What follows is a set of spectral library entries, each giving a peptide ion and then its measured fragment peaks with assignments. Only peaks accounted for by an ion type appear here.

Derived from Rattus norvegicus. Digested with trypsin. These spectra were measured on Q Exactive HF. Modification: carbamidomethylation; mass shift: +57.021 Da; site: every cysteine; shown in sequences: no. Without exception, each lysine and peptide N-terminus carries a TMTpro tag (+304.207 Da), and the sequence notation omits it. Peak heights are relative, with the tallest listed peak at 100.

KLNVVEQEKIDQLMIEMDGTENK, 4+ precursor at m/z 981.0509
305.21 : 6% cleaved tag | 451.32 : 13% y1 | 565.36 : 20% y2 | 694.40 : 15% y3 | 737.51 : 5% b1 | 795.45 : 8% y4 | 850.60 : 4% b2 | 852.47 : 25% y5 | 964.64 : 9% b3 | 967.50 : 18% y6 |
1035.72 : 4% a4 | 1063.71 : 15% b4 | 1098.54 : 14% y7 | 1162.78 : 17% b5 | 1209.57 : 4% y8-H2O | 1227.58 : 13% y8 | 1291.82 : 11% b6 | 1340.67 : 7% y9 | 1419.88 : 7% b7 | 1471.71 : 4% y10 |
1548.92 : 9% b8 | 1981.23 : 24% b9 | 2094.31 : 22% b10 | 2191.31 : 3% b11-H2O | 2209.34 : 52% b11 | 2309.40 : 10% a12 | 2319.38 : 5% b12-H2O | 2337.39 : 70% b12 | 2422.48 : 10% a13 | 2432.46 : 8% b13-H2O |
2450.48 : 100% b13 | 2563.49 : 8% b14-H2O | 2581.52 : 65% b14 | 2676.58 : 4% b15-H2O | 2805.62 : 5% b16-H2O | 2823.64 : 30% b16 | 3069.71 : 12% b18
How sure: 0.99

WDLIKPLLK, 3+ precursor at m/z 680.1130
305.21 : 21% cleaved tag | 451.32 : 29% y1 | 463.30 : 6% a1 | 491.29 : 11% b1 | 564.40 : 17% y2 | 606.32 : 40% b2 | 659.48 : 4% y3-H2O | 677.49 : 7% y3 | 691.41 : 4% a3 | 719.40 : 31% b3 |
756.53 : 5% y4-H2O | 774.54 : 100% y4 | 804.49 : 5% a4 | 832.49 : 33% b4 | 1206.84 : 24% y5 | 1236.80 : 8% a5 | 1264.79 : 49% b5 | 1319.93 : 7% y6 | 1433.01 : 14% y7 | 1446.93 : 4% a7 |
1474.93 : 13% b7 | 1588.01 : 11% b8 | 2038.32 : 93% parent
How sure: 0.99

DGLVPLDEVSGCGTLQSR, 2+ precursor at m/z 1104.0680
175.12 : 5% y1 | 305.21 : 6% cleaved tag | 420.24 : 18% b1 | 477.26 : 9% b2 | 562.35 : 14% a3 | 590.35 : 45% b3 | 661.36 : 3% y6 | 661.42 : 11% a4 | 671.40 : 5% b4-H2O | 689.41 : 61% b4 |
878.41 : 5% y8 | 899.55 : 3% b6 | 965.45 : 9% y9 | 1014.58 : 8% b7 | 1064.51 : 10% y10 | 1143.62 : 4% b8 | 1175.55 : 3% y11-H2O | 1193.56 : 39% y11 | 1242.69 : 4% b9 | 1308.58 : 9% y12 |
1421.67 : 4% y13 | 1500.71 : 4% y14-H2O | 1518.72 : 100% y14 | 1617.79 : 13% y15 | 1787.89 : 29% y17
How sure: 0.99

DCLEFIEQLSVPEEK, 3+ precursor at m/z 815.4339
120.08 : 29% imm(F) | 197.13 : 1% int. VP | 199.11 : 3% int. PE-CO | 215.14 : 1% int. LE-CO | 225.12 : 1% int. LE-H2O | 227.10 : 3% int. PE | 233.16 : 3% int. FI-CO | 240.10 : 6% int. EQ-H2O | 242.15 : 1% int. QL | 243.13 : 4% int. LE |
258.11 : 4% int. EQ | 261.16 : 2% int. FI | 305.21 : 3% cleaved tag | 356.15 : 1% int. PEE | 371.19 : 3% int. IEQ | 390.20 : 3% int. LEF | 420.24 : 3% b1 | 451.32 : 11% y1 | 562.35 : 2% y2-H2O | 580.27 : 7% b2 |
580.36 : 13% y2 | 665.36 : 2% a3 | 691.39 : 2% y3-H2O | 693.36 : 13% b3 | 709.41 : 9% y3 | 788.45 : 3% y4-H2O | 794.40 : 3% a4 | 806.46 : 100% y4 | 822.40 : 72% b4 | 905.53 : 5% y5 |
941.47 : 6% a5 | 951.45 : 2% b5-H2O | 969.47 : 73% b5 | 992.56 : 6% y6 | 1054.55 : 3% a6 | 1082.55 : 30% b6 | 1105.64 : 1% y7 | 1183.60 : 1% a7 | 1211.59 : 19% b7 | 1339.65 : 5% b8 |
1452.73 : 4% b9 | 1521.76 : 3% b10-H2O
How sure: 0.99

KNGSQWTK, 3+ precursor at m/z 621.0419
305.21 : 73% cleaved tag | 451.32 : 100% y1 | 552.37 : 81% y2 | 737.52 : 30% b1 | 738.45 : 81% y3 | 866.50 : 25% y4 | 908.58 : 17% b3 | 967.62 : 16% a4 | 995.61 : 44% b4 | 1010.56 : 34% y6 |
1095.67 : 34% a5 | 1123.67 : 93% b5 | 1124.60 : 49% y7 | 1281.76 : 47% a6 | 1309.75 : 47% b6 | 1410.80 : 37% b7
How sure: 0.99